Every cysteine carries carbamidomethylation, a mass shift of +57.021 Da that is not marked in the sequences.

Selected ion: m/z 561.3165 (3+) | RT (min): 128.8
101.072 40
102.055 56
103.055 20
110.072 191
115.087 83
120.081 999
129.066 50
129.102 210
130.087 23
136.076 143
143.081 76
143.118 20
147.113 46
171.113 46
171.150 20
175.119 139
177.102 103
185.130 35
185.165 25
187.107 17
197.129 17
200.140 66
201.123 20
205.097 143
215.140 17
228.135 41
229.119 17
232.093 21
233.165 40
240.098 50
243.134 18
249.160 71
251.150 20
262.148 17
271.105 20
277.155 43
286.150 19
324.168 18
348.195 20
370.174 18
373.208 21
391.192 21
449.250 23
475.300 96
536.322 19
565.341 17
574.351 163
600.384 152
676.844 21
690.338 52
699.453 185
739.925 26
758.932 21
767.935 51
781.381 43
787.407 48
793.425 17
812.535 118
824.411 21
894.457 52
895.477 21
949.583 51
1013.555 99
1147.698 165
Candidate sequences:
1) FGSGSVPTHLVGAALLR - confident
Formula: C76H124N22O21 | Monoisotopic mass: 1680.9311 Da | Mass error: -2.1 ppm | Measured neutral mass: 1680.928 Da
Fragment ions: y(1) = 175.119, y(6) = 600.384, y(7) = 699.453, y(8) = 812.535, y(9) = 949.583, y(9)^2+ = 475.300, y(11) = 1147.698, y(11)^2+ = 574.351, y(16)^2+ = 767.935, b(2) = 205.097, y(11)-18^2+ = 565.341, y(16)-18^2+ = 758.932, a(2) = 177.102, GA-28 internal = 101.072, AA-28 internal = 115.087, GA internal = 129.066, AA internal = 143.081, AL internal = 185.130, SV internal = 187.107, VP internal = 197.129, VGA internal = 228.135, SGS internal = 232.093, HL internal = 251.150, PTHL internal = 449.250, immonium H = 110.072, immonium F = 120.081

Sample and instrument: Proteolytic enzyme: trypsin. Instrument used: Q Exactive.